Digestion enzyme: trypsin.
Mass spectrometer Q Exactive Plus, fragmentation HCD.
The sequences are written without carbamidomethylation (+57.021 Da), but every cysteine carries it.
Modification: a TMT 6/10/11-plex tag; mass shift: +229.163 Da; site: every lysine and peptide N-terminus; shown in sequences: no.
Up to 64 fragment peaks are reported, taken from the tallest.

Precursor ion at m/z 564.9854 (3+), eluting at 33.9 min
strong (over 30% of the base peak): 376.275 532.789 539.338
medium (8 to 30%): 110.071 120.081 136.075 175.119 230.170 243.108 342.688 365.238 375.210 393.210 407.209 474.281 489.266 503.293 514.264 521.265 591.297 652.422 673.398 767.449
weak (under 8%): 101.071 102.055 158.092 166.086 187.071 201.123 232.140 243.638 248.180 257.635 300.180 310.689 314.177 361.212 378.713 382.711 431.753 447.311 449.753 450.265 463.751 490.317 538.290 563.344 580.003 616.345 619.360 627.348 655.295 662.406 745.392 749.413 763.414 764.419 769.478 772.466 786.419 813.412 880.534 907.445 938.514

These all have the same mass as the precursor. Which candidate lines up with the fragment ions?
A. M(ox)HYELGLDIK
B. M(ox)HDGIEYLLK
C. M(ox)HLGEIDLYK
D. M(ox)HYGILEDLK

Chosen: C (M(ox)HLGEIDLYK). b and y ion matches: 3 for A, 3 for B, 14 for C and 3 for D.

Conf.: fairly high, 90%
Also possible: MH(ox)LGEIDLYK | very low, 5%
Labelled peaks for the first candidate:
102.055 Imm-E
110.071 Imm-H
136.075 Imm-Y
230.170 intact tag
257.635 b2 2+
314.177 b3 2+
342.688 b4 2+
376.275 y1
407.209 b5 2+
450.265 b2-CH4SO
463.751 b6 2+
514.264 b2
521.265 b7 2+
539.338 y2
627.348 b3
652.422 y3
749.413 b5-CH4SO
767.449 y4
813.412 b5
880.534 y5